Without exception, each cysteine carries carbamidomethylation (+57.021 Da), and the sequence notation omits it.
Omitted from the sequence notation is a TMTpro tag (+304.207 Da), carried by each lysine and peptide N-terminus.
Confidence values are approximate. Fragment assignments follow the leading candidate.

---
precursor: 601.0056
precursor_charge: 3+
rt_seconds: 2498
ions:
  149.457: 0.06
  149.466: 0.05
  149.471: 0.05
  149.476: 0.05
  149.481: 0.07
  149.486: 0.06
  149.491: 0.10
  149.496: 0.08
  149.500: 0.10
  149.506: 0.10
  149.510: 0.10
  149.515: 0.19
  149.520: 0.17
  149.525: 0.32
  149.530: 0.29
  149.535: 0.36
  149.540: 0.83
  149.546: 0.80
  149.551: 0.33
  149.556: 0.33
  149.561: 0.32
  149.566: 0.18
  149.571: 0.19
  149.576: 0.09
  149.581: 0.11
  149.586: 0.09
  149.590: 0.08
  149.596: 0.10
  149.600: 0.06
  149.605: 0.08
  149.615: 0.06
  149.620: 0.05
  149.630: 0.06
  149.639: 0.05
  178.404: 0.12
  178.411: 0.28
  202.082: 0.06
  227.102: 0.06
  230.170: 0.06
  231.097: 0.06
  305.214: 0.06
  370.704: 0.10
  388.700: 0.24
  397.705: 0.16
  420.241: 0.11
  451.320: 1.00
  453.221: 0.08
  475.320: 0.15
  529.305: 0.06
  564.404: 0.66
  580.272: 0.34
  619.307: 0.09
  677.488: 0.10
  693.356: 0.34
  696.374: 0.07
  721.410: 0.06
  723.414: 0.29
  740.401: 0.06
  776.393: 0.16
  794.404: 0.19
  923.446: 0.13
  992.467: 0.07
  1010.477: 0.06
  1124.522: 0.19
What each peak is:
451.32  y1+ +K
564.40  y2+ +I
677.49  y3+ +L
420.24  b1+ +D
580.27  b2+ +C
693.36  b3+ +L
794.40  b4+ +T
923.45  b5+ +E
1010.48  b6+ +S
1124.52  b7+ +N
776.39  b4-H2O+
992.47  b6-H2O+
305.21  whole tag
Sequences that fit:
#1 DCLTESNLIK: almost certain, 99%
PTMs: only the fixed ones
Calculated monoisotopic mass: 1799.9948 Da
Error: +0.1 ppm
Matched intensity: 30%
Bond coverage: 9 of 9
Source protein: Protein-glutamine gamma-glutamyltransferase 2 (TGM2, P21980)
Neutral mass: 1799.995 Da
Order not fixed by the main ion series: none

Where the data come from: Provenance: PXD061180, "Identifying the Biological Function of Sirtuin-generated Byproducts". Sample: Homo sapiens. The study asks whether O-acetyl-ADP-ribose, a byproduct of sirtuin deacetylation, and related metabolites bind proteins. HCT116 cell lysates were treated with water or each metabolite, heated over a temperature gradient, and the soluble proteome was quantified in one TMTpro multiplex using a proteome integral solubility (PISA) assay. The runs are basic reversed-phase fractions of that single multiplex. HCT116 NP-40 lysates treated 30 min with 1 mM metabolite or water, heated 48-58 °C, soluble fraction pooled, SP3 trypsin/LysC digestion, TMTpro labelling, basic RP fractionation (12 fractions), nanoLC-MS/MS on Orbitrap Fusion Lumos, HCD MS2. The sample: strain: HCT116; material: cell lysate; extract: soluble fraction after 48-58 °C heat gradient; multiplexed treatments: water control, O-acetyl-ADP-ribose, ADP-ribose, nicotinamide, NAD, AMP (1 mM each). Digestion protease: trypsin. Precursors were fragmented using HCD; instrument: Orbitrap Fusion Lumos.